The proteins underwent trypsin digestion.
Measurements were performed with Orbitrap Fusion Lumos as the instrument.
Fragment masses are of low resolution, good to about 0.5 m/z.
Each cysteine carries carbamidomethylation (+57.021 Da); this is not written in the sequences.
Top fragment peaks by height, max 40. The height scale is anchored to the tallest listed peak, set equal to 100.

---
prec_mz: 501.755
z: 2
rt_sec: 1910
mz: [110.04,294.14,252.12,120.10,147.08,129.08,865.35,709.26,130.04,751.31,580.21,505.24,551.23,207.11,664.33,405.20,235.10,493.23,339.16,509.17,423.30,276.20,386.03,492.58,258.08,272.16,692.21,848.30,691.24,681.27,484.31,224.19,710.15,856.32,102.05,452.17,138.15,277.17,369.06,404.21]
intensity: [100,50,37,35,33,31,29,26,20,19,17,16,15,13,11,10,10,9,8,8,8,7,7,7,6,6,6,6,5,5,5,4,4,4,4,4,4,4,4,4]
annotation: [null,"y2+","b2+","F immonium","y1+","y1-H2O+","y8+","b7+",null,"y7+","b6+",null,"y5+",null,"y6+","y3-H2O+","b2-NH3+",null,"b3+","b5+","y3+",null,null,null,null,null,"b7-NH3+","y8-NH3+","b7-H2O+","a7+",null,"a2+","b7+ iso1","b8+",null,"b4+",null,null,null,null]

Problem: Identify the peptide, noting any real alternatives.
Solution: {"HNSLGAEFK": "firm"}

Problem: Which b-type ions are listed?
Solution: b2, b3, b4, b5, b6, b7 and b8.